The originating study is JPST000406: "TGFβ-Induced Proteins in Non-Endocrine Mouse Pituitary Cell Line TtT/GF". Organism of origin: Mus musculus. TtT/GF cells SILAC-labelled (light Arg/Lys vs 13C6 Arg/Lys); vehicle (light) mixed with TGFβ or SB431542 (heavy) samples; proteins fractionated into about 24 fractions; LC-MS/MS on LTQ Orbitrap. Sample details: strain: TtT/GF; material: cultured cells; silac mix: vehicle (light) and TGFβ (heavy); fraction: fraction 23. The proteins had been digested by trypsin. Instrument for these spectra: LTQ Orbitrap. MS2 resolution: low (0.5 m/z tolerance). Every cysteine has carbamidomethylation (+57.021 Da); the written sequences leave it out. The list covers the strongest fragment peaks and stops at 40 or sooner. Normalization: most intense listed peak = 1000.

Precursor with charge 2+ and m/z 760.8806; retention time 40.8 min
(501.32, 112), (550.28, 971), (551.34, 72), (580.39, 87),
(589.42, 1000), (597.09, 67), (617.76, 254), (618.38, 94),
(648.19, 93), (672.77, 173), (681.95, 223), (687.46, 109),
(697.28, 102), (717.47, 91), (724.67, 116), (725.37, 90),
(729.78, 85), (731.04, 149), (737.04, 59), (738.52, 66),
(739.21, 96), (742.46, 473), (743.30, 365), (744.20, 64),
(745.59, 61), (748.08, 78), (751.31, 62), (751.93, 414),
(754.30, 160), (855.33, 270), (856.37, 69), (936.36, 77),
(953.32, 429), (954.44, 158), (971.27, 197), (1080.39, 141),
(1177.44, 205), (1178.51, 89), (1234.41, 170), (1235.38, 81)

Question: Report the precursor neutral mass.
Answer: 1519.747 Da, found by subtracting 1.00728 from the m/z and multiplying the difference by 2.

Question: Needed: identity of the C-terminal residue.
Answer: That is arginine (R).

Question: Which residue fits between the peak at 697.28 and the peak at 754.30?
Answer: A gap of 57.02 fits glycine (G), residue mass 57.02.

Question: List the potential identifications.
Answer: GTQGPPGATGFPGSAGR[Label:13C(6)]
Assignment confidence: 99%

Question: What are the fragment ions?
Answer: 550.28 y6, 551.34 y6 iso1, 589.42 y13^2, 617.76 y14^2, 648.19 b8-18, 681.95 y15^2, 697.28 y7, 739.21 a9, 751.93 precursor-18^2, 754.30 y8, 855.33 y9, 856.37 y9 iso1, 953.32 b11-18, 954.44 b11-18 iso1, 971.27 b11, 1080.39 y12, 1177.44 y13, 1178.51 y13 iso1, 1234.41 y14, 1235.38 y14 iso1